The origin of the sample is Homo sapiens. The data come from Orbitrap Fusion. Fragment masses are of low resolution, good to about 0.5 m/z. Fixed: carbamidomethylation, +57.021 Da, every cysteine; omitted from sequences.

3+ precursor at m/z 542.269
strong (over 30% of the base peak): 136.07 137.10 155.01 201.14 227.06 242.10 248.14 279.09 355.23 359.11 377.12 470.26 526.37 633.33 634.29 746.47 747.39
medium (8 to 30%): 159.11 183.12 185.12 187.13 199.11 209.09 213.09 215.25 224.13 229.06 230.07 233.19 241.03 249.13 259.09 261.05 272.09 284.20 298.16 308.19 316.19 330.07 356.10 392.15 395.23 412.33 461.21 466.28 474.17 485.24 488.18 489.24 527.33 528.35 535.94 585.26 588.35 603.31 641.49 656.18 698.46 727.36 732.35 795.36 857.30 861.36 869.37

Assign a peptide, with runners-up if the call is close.
EK[Label:13C(6)15N(2)]EPEEELYDLSK[Label:13C(6)15N(2)] (confidence 0.99)

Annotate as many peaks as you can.
imm Y 136.07; y1 155.01; y2-H2O 224.13; y2 242.10; b2-H2O 248.14; y3 355.23; b3 395.23; y4 470.26; b5-H2O 603.31; y5 633.33; y5 M+1 634.29; b6-H2O 732.35; y6 746.47; y6 M+1 747.39; b7-H2O 861.36

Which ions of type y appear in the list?
y1, y2, y3, y4, y5 and y6.

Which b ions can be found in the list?
b3.